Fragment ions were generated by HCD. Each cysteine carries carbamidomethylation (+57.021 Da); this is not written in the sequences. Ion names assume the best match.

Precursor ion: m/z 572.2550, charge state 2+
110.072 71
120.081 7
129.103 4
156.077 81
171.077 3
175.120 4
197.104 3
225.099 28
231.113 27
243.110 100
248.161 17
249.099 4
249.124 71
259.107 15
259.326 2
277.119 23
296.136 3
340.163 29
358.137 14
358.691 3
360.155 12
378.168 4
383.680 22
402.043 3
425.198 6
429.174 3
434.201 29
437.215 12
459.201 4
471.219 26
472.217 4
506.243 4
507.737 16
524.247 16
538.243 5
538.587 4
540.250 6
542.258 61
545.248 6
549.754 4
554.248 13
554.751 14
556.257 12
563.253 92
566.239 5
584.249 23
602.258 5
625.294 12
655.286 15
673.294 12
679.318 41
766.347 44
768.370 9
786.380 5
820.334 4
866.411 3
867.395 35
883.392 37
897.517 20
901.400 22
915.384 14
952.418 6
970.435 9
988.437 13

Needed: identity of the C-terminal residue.
H, that is, histidine.

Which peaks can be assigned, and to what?
243.11 is y2+, 563.25 is precursor-H2O++, 156.08 is y1+, 249.12 is a2+, 110.07 is H immonium, 542.26 is y5+, 766.35 is y7+, 679.32 is y6+, 883.39 is b8-H2O+, 867.40 is y8+, 434.20 is y8++, 340.16 is y6++, 225.10 is y2-H2O+, 471.22 is y4+, 584.25 is b5-H2O+, 277.12 is b2+, 901.40 is b8+, 383.68 is y7++, 524.25 is y5-H2O+, 507.74 is y9++, 655.29 is b6-H2O+, 259.11 is b2-H2O+, 358.14 is y3+, 988.44 is b9+, 437.22 is internal HALD, 360.16 is b3-H2O+, 673.29 is b6+, 970.44 is b9-H2O+, 768.37 is b7-H2O+, 120.08 is F immonium, 425.20 is y8-H2O++, 602.26 is b5+, 786.38 is b7+, 378.17 is b3+, 296.14 is internal SHA

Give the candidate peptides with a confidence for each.
1) EFTSHALDSH [99%]

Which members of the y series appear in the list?
y1, y2, y3, y4, y5, y6, y7, y8 and y9.